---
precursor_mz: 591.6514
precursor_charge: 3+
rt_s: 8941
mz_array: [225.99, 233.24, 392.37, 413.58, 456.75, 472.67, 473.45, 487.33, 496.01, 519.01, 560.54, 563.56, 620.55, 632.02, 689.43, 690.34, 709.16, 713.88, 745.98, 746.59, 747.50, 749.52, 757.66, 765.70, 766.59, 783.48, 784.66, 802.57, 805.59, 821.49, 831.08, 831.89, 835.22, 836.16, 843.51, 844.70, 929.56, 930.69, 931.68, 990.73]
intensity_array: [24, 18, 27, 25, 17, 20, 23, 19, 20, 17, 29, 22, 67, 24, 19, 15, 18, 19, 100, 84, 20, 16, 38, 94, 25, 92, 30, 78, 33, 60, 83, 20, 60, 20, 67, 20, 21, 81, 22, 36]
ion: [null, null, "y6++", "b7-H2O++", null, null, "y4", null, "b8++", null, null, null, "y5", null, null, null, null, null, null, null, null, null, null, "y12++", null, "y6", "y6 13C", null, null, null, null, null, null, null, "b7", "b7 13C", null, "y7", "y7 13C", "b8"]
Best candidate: NENKPFLFYFNIVK (prob. 90%)
Precursor error: +1.5 ppm
Intensity explained: 40%
Backbone bonds with an ion: 5 of 13
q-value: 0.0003
Taxon: Bos taurus
Observed mass: 1771.932 Da

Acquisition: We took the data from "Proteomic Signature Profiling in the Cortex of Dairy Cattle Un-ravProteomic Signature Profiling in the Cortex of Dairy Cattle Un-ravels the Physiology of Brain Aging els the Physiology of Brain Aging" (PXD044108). In terms of species, the sample is from Bos taurus. Sample details: material: brain cortex; health: healthy; treatment: adult (7-12 years). Proteolysis: trypsin. The instrument in this experiment was LTQ Orbitrap; ions were fragmented by CID. Low-resolution MS/MS; allow 0.5 m/z on fragment masses.